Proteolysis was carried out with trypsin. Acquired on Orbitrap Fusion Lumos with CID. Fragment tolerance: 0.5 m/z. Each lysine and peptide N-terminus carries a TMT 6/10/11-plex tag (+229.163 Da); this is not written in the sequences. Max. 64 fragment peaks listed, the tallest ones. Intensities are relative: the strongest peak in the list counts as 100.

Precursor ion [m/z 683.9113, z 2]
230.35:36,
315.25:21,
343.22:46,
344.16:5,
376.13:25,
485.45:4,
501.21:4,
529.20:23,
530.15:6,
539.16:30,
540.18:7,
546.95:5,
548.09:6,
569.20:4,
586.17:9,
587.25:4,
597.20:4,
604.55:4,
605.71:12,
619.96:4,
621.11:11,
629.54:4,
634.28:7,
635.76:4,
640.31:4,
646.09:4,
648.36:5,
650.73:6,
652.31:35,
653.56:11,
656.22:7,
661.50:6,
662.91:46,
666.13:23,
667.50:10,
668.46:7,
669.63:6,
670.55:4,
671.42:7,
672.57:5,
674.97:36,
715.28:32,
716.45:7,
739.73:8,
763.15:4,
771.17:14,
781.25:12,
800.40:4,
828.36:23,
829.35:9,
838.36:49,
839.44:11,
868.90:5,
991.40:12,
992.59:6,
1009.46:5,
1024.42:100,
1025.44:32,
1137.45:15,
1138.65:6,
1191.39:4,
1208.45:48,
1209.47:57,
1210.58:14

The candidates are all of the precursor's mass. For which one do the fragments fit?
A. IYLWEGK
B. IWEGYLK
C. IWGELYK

IWGELYK, labeled C. Count of matched b and y ions: 4 for A, 8 for B and 12 for C.

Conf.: almost certain
Peaks accounted for: y1 376.13 | y2 539.16 | y3 652.31 | y4 781.25 | y5 838.36 | y6 1024.42 | b1 343.22 | b2 529.20 | b3 586.17 | b4 715.28 | b5 828.36 | b6 991.40 | y3-H2O 634.28 | b3-NH3 569.20 | a1 315.25 | a2 501.21 | a5 800.40 | prec-H2O^2 674.97 | b2 iso1 530.15 | y2 iso1 540.18 | b3 iso1 587.25 | b4 iso1 716.45 | b5 iso1 829.35 | y5 iso1 839.44 | b6 iso1 992.59 | y6 iso1 1025.44